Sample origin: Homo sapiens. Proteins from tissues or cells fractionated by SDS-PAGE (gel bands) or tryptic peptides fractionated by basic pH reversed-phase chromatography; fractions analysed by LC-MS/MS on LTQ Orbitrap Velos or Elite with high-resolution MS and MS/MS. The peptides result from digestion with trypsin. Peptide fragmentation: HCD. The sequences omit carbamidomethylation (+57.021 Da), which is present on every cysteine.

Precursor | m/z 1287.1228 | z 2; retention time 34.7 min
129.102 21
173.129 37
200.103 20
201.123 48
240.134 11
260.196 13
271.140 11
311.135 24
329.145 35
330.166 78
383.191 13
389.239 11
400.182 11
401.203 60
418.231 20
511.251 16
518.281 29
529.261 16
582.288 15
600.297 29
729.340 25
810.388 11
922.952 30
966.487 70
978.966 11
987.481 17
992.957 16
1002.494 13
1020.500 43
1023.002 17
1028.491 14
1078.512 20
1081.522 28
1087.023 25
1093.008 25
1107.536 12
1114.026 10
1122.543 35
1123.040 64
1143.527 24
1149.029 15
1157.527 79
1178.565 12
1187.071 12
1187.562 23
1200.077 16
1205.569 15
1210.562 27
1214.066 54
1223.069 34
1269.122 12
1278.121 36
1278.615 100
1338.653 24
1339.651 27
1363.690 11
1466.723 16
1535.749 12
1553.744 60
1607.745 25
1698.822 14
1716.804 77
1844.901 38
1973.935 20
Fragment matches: 260.196 y(2) +IK, 389.239 y(3) +E, 518.281 y(4) +E, 810.388 y(6) +YE, 966.487 y(7) +R, 1081.522 y(8) +D, 1210.562 y(9) +E, 1338.653 y(10) +K, 1466.723 y(11) +Q, 1553.744 y(12) +S, 1716.804 y(13) +Y, 1844.901 y(14) +K, 922.952 y(14)^2, 1973.935 y(15) +E, 987.481 y(15)^2, 1023.002 y(16)^2 +A, 1087.023 y(17)^2 +Q, 1122.543 y(18)^2 +A, 1187.071 y(19)^2 +E, 201.123 b(2) +SL, 330.166 b(3) +E, 401.203 b(4) +A, 529.261 b(5) +Q, 600.297 b(6) +A, 729.340 b(7) +E, 1020.500 b(9) +KY, 1107.536 b(10) +S, 1363.690 b(12) +QK, 1607.745 b(14) +ED, 1028.491 b(17)^2 +RYE, 1093.008 b(18)^2 +E, 1157.527 b(19)^2 +E, 1214.066 b(20)^2 +I, 129.102 y(1)-18, 1535.749 y(12)-18, 978.966 y(15)-17^2, 1078.512 y(17)-17^2, 1114.026 y(18)-17^2, 383.191 b(4)-18, 511.251 b(5)-18, 582.288 b(6)-18, 1002.494 b(9)-18, 173.129 a(2), 1278.121 precursor-18^2, 1278.615 precursor-17^2, 200.103 internal AQ, 271.140 internal AQA, 311.135 internal EAQ-18, 329.145 internal EAQ, 400.182 internal EAQA, 1123.040 y(18)^2 iso1, 1187.562 y(19)^2 iso1, 1339.651 y(10) iso1
Leading candidate: SLEAQAEKYSQKEDRYEEEIK
Confidence: 99%
Other contenders: nothing close
Modified residues: none | Molecular formula: C110H173N29O42 | Calculated monoisotopic mass: 2572.2293 Da | Error: +0.7 ppm | Cleavages seen: 18 of 20 | Protein: Tropomyosin alpha-1 chain (TPM1, P09493) | Taxon: Homo sapiens | Observed mass: 2572.231 Da | Stretches of unproven order: S1-L2, Y16-E17